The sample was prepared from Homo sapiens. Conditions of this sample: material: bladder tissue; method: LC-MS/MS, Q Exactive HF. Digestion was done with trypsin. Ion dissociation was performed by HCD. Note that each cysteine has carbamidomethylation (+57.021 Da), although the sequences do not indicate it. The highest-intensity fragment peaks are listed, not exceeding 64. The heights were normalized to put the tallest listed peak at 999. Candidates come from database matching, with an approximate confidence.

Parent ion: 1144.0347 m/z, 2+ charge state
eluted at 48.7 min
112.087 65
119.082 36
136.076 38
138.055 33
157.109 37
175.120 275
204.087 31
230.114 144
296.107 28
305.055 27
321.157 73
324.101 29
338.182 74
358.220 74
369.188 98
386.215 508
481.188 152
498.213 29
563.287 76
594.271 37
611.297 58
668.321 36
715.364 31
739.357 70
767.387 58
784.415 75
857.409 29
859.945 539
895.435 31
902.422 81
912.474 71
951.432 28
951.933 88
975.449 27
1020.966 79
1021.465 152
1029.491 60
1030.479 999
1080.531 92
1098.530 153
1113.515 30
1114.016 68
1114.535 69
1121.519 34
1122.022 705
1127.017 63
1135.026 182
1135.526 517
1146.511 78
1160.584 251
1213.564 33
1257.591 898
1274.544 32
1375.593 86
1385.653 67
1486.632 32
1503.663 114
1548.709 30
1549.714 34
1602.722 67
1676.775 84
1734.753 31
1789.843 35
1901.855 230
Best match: TQRPAMVQTEDQYQLCYR (almost certain)
Mods: only the fixed ones; Elemental formula: C96H151N29O32S2; Calculated monoisotopic mass: 2286.0521 Da; Precursor error: +1.2 ppm; Intensity explained: 70%; Bond coverage: 13 of 17; From protein: Receptor-type tyrosine-protein phosphatase F (PTPRF, P10586); Organism: Homo sapiens; Precursor neutral mass: 2286.055 Da; Residues the ladder does not order: T1-Q2, P4-M6, E10-D11
Peak assignments: y1 (175.120), y2 (338.182), y3 (498.213), y4 (611.297), y5 (739.357), y6 (902.422), y7 (1030.479), y9 (1274.544), y10 (1375.593), y11 (1503.663), y12 (1602.722), y15 (1901.855), y15^2 (951.432), y16^2 (1029.491), b2 (230.114), b3 (386.215), b7 (784.415), b8 (912.474), b11 (1257.591), b12 (1385.653), b13 (1548.709), b14 (1676.775), b15 (1789.843), b15^2 (895.435), b16^2 (975.449), y1-H2O (157.109), y2-NH3 (321.157), y3-NH3 (481.188), y4-NH3 (594.271), y11-NH3 (1486.632), y16-NH3^2 (1020.966), b3-NH3 (369.188), b6-NH3 (668.321), b7-NH3 (767.387), a3 (358.220), parent-H2O^2 (1135.026), parent-NH3^2 (1135.526), internal CY-CO (296.107), internal CY (324.101), imm(R-NH3) (112.087), imm(Y) (136.076), y16-NH3^2 isotope (1021.465), b13 isotope (1549.714)